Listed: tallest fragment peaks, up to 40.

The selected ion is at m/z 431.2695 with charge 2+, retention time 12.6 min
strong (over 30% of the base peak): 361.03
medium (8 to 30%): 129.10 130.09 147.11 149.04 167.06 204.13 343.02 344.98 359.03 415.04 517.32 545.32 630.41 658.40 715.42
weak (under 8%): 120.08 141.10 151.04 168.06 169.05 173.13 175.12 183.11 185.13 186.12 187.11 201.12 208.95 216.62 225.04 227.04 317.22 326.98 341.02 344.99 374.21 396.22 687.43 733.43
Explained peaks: 120.08 imm. F, 129.10 y1-H2O, 130.09 y1-NH3, 147.11 y1, 186.12 y2-H2O, 187.11 y2-NH3, 204.13 y2, 317.22 y3, 517.32 a4, 545.32 b4, 630.41 a5, 658.40 b5, 687.43 a6, 715.42 b6
Call: RFQILGK
Assignment confidence: 0.95
Modifications: none
Mass error: +1.4 ppm
Cleavages seen: 3 of 6
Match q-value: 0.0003
Protein match: DnaJ homolog subfamily C member 9 (DNAJC9, Q8WXX5)
Stretches of unproven order: R1-I4

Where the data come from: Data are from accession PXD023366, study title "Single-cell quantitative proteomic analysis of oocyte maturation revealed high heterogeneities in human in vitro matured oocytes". Sample from Homo sapiens. Sample conditions: material: oocyte (single cell); time: germinal vesicle stage; treatment: none (immature). Proteins were proteolysed with trypsin. Instrument = Q Exactive HF; fragmentation = HCD.